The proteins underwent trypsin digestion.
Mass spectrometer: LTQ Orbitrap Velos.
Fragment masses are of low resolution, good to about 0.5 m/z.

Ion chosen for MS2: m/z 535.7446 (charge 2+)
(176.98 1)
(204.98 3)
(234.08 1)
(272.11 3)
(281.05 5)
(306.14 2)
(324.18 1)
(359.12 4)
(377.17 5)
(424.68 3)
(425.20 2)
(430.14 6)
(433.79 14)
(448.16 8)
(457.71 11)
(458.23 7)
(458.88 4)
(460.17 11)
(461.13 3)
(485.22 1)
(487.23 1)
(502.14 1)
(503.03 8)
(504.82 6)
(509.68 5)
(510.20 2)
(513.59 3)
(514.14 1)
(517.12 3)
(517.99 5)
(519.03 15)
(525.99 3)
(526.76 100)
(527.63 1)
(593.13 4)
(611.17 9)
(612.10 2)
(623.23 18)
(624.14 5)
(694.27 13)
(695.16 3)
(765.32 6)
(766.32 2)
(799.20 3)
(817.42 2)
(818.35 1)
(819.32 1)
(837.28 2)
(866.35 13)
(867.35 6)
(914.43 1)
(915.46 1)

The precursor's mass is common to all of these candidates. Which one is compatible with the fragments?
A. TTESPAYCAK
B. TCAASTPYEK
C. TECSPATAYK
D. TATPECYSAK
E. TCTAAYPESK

Result: E, TCTAAYPESK.

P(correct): 99%
Matched peaks:
| m/z | ion |
|---|---|
| 234.08 | y2 |
| 460.17 | y4 |
| 623.23 | y5 |
| 694.27 | y6 |
| 765.32 | y7 |
| 866.35 | y8 |
| 433.79 | y8(2+) |
| 204.98 | b2 |
| 377.17 | b4 |
| 448.16 | b5 |
| 611.17 | b6 |
| 837.28 | b8 |
| 359.12 | b4-H2O |
| 430.14 | b5-H2O |
| 593.13 | b6-H2O |
| 176.98 | a2 |
| 526.76 | p-H2O(2+) |
| 461.13 | y4+i |
| 612.10 | b6+i |
| 624.14 | y5+i |
| 695.16 | y6+i |
| 766.32 | y7+i |
| 867.35 | y8+i |